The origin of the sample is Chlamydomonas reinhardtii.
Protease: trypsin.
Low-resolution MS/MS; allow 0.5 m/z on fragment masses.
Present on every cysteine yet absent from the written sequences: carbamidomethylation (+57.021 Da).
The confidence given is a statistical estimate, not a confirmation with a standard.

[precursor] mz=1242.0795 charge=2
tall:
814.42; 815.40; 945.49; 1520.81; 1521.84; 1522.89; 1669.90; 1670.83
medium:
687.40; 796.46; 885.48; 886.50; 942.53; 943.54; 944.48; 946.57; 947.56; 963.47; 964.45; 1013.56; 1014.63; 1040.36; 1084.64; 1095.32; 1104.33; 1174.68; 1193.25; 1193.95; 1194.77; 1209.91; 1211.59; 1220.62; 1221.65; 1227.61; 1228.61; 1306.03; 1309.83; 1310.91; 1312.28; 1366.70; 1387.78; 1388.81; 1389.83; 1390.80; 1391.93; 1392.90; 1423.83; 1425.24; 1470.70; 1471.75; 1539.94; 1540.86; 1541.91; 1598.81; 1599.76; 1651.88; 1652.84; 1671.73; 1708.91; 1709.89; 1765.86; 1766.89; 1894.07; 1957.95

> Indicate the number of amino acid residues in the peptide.
The peptide has 31 residues.

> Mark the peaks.
y10-H2O 796.46
y10 814.42
y11 885.48
y11 isotope 886.50
b11-H2O 945.49
b11-H2O isotope 946.57
b11 963.47
b11 isotope 964.45
y13 1013.56
y13 isotope 1014.63
y28^2+ 1040.36
y14 1084.64
y29^2+ 1104.33
b14 1174.68
y16-H2O 1220.62
b15-H2O 1227.61
y17 1309.83
y17 isotope 1310.91
y18 1366.70
y19 1423.83
b18 1470.70
b18 isotope 1471.75
y20 1520.81
y20 isotope 1521.84
b20 1598.81
b20 isotope 1599.76
b21 1669.90
b21 isotope 1670.83
y22 1708.91
y22 isotope 1709.89
y23 1765.86
b22 1766.89
y25 1894.07

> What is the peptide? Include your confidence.
LYQGGAGAGGMPGGAPGAGAAPSGGSGAGPK (near certain, 98%)

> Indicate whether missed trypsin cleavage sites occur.
No site was missed.

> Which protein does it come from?
Uncharacterized protein (CHLRE_08g372100v5, A8JEU4), residues 616 to 646.